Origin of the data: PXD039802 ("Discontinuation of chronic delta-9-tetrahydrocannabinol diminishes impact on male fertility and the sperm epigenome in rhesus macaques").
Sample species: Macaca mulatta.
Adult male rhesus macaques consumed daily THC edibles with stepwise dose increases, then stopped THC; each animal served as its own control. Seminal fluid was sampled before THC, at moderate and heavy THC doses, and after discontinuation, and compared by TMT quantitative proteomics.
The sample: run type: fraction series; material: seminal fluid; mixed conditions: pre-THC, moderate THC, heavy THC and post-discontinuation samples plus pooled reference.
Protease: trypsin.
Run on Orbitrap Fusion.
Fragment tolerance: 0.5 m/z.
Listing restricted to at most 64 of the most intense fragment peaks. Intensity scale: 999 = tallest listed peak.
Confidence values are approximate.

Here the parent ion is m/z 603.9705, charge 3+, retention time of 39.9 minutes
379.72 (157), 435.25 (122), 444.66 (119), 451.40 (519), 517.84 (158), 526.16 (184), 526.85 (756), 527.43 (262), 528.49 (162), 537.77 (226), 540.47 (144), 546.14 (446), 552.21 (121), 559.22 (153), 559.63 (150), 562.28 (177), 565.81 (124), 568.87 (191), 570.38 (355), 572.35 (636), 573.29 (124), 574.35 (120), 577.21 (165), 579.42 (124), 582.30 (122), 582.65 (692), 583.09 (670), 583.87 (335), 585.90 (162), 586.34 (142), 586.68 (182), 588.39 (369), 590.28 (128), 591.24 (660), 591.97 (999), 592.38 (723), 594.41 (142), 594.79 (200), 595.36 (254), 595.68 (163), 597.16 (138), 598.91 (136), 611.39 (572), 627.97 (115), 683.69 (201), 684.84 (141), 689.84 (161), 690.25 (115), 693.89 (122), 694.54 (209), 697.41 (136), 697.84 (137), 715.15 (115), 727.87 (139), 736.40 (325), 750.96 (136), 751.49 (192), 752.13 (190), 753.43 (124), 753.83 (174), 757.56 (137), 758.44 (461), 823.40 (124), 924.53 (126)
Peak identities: 451.40 -> y1 +K(tmtpro), 611.39 -> y2 +C(cam), 758.44 -> y3 +M(ox), 537.77 -> y6^2 +STQ, 736.40 -> b3 +(tmtpro)-HMY, 823.40 -> b4 +S, 924.53 -> b5 +T, 526.85 -> b6^2 +Q
Top hit: (tmtpro)-HMYSTQM(ox)C(cam)K(tmtpro), 0.99
Modifications: a TMTpro tag on the N-terminus, oxidation on M7, carbamidomethylation on C8 and a TMTpro tag on K9
Chemical formula: C64[13C]14H126N16[15N]4O22S3
Precursor mass error: +1.5 ppm
Matched intensity: 19%
Bonds covered: 6 of 8
Source protein: Prostate and testis expressed 4 (PATE4, G7NCX6)
Protein positions: 62-70
Order not shown by the fragments: H1-Y3